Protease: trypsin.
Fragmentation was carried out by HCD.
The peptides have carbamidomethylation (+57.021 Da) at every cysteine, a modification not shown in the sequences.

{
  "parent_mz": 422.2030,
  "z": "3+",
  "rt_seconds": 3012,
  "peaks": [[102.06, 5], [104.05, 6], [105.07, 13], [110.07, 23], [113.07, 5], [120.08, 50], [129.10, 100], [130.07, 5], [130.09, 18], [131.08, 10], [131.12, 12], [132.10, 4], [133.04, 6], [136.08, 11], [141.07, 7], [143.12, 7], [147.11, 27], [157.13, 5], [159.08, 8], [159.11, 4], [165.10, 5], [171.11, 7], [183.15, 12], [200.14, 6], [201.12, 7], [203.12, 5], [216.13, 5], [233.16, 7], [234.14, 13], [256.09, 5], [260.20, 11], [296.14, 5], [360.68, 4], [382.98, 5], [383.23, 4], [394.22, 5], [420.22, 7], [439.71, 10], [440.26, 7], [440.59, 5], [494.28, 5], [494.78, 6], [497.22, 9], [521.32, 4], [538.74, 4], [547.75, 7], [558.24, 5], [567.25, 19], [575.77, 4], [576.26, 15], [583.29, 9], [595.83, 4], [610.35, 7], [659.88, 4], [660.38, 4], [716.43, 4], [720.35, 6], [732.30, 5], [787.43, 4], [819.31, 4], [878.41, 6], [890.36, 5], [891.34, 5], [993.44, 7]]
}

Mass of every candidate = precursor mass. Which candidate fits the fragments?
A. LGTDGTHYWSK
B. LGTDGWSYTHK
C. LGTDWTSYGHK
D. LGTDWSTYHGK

It is A, LGTDGTHYWSK. Looking at matched b and y ions, we get 13 for A, 8 for B, 8 for C and 8 for D.

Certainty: 0.99
Identified fragments: 110.07: H immonium; 129.10: y1-H2O; 130.09: y1-NH3; 136.08: Y immonium; 143.12: a2; 147.11: y1; 171.11: b2; 216.13: y2-H2O; 234.14: y2; 296.14: internal GTH; 360.68: y5(2+); 420.22: y3; 439.71: y7(2+); 497.22: y8(2+); 538.74: y9-H2O(2+); 547.75: y9(2+); 567.25: y10-H2O(2+); 576.26: y10(2+); 583.29: y4; 720.35: y5; 878.41: y7; 993.44: y8